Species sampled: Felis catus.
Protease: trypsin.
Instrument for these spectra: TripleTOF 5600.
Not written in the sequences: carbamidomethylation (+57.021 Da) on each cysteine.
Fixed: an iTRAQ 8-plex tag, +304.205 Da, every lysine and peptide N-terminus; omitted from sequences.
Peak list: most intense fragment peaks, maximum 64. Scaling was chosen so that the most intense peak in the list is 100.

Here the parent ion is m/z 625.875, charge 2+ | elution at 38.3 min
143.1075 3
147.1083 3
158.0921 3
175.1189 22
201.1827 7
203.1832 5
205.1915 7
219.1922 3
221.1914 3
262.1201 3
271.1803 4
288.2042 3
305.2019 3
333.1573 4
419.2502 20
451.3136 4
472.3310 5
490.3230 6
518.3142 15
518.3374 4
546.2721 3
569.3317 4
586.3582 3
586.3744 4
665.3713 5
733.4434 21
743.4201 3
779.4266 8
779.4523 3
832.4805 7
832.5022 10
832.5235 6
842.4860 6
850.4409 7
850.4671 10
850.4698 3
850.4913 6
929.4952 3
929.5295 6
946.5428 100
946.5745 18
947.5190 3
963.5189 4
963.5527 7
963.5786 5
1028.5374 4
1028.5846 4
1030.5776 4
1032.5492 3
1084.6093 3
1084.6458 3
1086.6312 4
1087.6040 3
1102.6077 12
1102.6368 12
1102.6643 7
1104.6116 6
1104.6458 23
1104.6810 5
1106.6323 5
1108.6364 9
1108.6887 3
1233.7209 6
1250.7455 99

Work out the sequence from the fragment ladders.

Precursor m/z 625.875 at 2+ works out to 1249.735 Da neutral mass.

y series, reading in from the C-terminus, initial value water plus a proton (19.018):
y1 175.1189: +156.1011 = R
y2 288.2042: +113.0853 = L/I
y4 472.3310: +184.1268 = tentatively A + L/I, order unknown
y5 586.3744: +114.0434 = N
y6 733.4434: +147.0690 = F
y7 832.5022: +99.0588 = V
How far from the last y ion to MH+? 418.24 = N with the terminal +304.21

b ladder, starting at 1.007 for a proton, read from the N-terminus:
b1 419.2502: +418.2429 = N with the terminal +304.21
b2 518.3142: +99.0640 = V
b4 779.4266: +261.1124 = tentatively F + N, order unknown
b5 850.4698: +71.0432 = A
b6 963.5527: +113.0829 = L/I
Whole peptide (MH+, less water) minus the last b ion: 269.18 = tentatively L/I + R, order unknown

Match: NVFNALIR, calculated mass 1249.745 Da. The mass differences alone cannot distinguish L from I.

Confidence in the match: very high
Assignments: y1 at 175.12, y2 at 288.20, y4 at 472.33, y5 at 586.37, y6 at 733.44, y7 at 832.50, b1 at 419.25, b2 at 518.31, b4 at 779.43, b5 at 850.47, b6 at 963.55, y1-NH3 at 158.09, y2-NH3 at 271.18, y5-NH3 at 569.33, b6-NH3 at 946.54, a2 at 490.32, prec at 1250.75, internal-FNA at 333.16